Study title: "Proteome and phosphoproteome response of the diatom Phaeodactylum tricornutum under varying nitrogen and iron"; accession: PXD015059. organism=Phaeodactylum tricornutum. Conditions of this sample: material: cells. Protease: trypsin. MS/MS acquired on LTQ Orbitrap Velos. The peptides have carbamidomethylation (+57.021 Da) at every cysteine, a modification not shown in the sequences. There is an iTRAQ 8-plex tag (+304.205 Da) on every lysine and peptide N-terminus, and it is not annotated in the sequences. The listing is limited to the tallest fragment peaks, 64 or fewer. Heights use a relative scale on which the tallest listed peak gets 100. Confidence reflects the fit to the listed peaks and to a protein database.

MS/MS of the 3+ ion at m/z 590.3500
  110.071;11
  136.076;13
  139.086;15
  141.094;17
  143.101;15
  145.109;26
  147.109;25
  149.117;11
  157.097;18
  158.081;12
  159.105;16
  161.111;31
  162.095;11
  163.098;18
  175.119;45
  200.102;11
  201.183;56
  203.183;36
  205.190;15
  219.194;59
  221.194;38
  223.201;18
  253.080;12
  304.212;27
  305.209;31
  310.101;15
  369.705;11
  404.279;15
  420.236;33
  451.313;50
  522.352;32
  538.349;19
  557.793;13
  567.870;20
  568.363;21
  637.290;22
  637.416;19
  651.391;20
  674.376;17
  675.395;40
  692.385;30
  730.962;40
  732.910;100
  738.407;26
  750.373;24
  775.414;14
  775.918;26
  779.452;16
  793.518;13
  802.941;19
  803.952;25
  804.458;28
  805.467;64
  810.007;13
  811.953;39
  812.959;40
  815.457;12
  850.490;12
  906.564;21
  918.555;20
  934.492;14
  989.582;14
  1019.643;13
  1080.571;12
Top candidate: DGCILAVEKR, fairly confident, 85%; or another sequence or form, doubtful, 15%
PTMs: only the fixed ones
Theoretical neutral mass: 1768.0127 Da
Matched intensity: 17%
Backbone bonds with an ion: 7 of 9
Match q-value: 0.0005
Protein match: Uncharacterized protein (PTTT1_LOCUS7351, A0A8J9S3F7)
Residues: 21-30
Observed mass: 1768.028 Da
Order not fixed by the main ion series: G2-C3, V7-E8
Peaks accounted for: y1 at 175.119 | y2²⁺ at 304.212 | y5 at 906.564 | y6 at 1019.643 | y9²⁺ at 675.395 | b1 at 420.236 | b3 at 637.290 | b4 at 750.373 | b6 at 934.492 | whole tag at 305.209
Probable second peptide in the scan: QASTLIAQEAK, charge 3, m/z 590.02; its peaks: y1 at 451.313 | y2 at 522.352 | y3 at 651.391 | b4 at 692.385 | y4 at 779.452 | b5 at 805.467 | y5 at 850.490 | b6 at 918.555